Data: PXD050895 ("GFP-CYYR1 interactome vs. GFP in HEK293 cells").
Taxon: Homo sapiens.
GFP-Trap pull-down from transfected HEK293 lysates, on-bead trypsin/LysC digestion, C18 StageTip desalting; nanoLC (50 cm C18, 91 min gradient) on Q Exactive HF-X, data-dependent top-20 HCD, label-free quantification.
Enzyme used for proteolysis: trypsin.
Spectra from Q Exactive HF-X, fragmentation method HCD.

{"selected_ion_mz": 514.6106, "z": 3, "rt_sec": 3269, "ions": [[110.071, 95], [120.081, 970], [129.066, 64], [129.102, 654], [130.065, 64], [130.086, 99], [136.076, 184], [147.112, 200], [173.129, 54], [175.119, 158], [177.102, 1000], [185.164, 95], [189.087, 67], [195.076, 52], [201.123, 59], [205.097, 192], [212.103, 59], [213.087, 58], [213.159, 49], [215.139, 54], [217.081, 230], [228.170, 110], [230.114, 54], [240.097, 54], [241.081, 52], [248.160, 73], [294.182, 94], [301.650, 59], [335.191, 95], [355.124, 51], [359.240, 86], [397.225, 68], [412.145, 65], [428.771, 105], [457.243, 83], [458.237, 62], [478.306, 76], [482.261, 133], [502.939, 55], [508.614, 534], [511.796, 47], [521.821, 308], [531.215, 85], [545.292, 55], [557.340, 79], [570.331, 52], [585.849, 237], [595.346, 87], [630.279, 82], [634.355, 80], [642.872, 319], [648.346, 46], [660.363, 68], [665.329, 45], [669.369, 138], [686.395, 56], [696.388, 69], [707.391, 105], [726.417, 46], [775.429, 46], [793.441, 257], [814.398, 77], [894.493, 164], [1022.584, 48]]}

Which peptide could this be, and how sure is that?
GFSEVKTPTLFSTK
ID confidence: 0.99

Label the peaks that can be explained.
y1 147.112 | y2 248.160 | y3 335.191 | y4 482.261 | y5 595.346 | y6 696.388 | y7 793.441 | y7++ 397.225 | y8 894.493 | y9 1022.584 | y9++ 511.796 | y12++ 669.369 | b2 205.097 | y1-H2O 129.102 | y1-NH3 130.086 | y7-H2O 775.429 | y12-H2O++ 660.363 | a2 177.102 | p-H2O+++ 508.614 | internal ST 189.087 | internal TL 215.139 | internal SE 217.081 | internal VK 228.170 | Imm-F 120.081
Likely interfering peptide: TYHEVVDEIYFK, 3+, precursor 514.92. Ions: y2 294.182 | y3 457.243 | b4 531.215 | y4 570.331 | y6 814.398